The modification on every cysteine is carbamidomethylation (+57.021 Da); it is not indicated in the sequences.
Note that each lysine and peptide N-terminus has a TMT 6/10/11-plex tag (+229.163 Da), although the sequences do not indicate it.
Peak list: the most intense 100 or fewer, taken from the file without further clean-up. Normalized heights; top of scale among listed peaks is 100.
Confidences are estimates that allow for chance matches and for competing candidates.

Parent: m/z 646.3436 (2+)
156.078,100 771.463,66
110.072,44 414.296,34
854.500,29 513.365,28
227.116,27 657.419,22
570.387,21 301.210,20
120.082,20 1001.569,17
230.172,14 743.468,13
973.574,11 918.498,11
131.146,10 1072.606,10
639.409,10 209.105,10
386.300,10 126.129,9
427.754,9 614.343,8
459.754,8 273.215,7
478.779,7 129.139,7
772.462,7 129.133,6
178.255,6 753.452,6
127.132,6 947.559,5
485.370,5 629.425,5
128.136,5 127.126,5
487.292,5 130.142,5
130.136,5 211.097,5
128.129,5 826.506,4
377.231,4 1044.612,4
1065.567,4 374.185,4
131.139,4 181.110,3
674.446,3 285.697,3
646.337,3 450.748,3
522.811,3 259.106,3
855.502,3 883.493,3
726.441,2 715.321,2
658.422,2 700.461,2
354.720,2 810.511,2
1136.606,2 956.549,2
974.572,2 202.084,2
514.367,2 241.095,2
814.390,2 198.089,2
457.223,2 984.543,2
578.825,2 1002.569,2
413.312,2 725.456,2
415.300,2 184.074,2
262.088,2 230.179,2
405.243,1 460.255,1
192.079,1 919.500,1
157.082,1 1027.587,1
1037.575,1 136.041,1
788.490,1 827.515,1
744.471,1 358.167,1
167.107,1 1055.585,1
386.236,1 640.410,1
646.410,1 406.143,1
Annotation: 156.08 [y1 +H]; 227.12 [y2 +A]; 374.19 [y3 +F]; 301.21 [b1 +A]; 414.30 [b2 +I]; 513.37 [b3 +V]; 570.39 [b4 +G]; 657.42 [b5 +S]; 771.46 [b6 +N]; 918.50 [b7 +M[+15.9949]]; 1065.57 [b8 +F]; 1136.61 [b9 +A]; 209.11 [y2-H2O]; 457.22 [y4-CH4SO]; 715.32 [y7-CH4SO]; 814.39 [y8-CH4SO]; 639.41 [b5-H2O]; 753.45 [b6-H2O]; 854.50 [b7-CH4SO]; 1001.57 [b8-CH4SO]; 1072.61 [b9-CH4SO]; 273.22 [a1]; 386.30 [a2]; 485.37 [a3]; 629.43 [a5]; 743.47 [a6]; 1037.58 [a8]; 614.34 [precursor-CH4SO 2+]; 184.07 [int SN-H2O]; 202.08 [int SN]; 241.10 [int GSN-H2O]; 259.11 [int GSN]; 262.09 [int NM[+15.9949]]; 406.14 [int GSNM[+15.9949]]; 110.07 [immonium H]; 120.08 [immonium F]; 230.17 [intact tag]; 126.13 [tag reporter]; 127.13 [tag reporter]; 127.13 [tag reporter]; 128.13 [tag reporter]; 128.14 [tag reporter]; 129.13 [tag reporter]; 129.14 [tag reporter]; 130.14 [tag reporter]; 130.14 [tag reporter]; 131.14 [tag reporter]; 131.15 [tag reporter]; 157.08 [y1 M+1]; 415.30 [b2 M+1]; 514.37 [b3 M+1]; 640.41 [b5-H2O M+1]; 658.42 [b5 M+1]; 744.47 [a6 M+1]; 772.46 [b6 M+1]; 855.50 [b7-CH4SO M+1]; 919.50 [b7 M+1]; 1002.57 [b8-CH4SO M+1]
Peptide: AIVGSNM[+15.9949]FAH
Reliability: 99%
Other possibilities: none found
PTMs: oxidation on M7
Chemical formula: C54[13C]4H91N14[15N]O16S
Intensity explained: 84%
Backbone bonds with an ion: 9 of 9
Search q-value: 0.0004
Protein: Homocitrate synthase (Dhaf_1522, B8FP49)
Location: 276-285
Organism: Desulfitobacterium hafniense
Neutral mass: 1290.673 Da
Peptide ends: one end was not made by the enzyme
Residues whose order the peaks leave open: none

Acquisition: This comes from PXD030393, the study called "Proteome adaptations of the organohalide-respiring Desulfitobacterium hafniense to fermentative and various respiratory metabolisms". Species: Desulfitobacterium hafniense DCB-2. Recorded for this sample: strain: DCB-2; material: cells; extract: OFF-Gel peptide fraction; fraction: 10. Digestion of the proteins employed trypsin. Tandem mass spectra were obtained on Orbitrap Fusion Lumos by means of HCD fragmentation.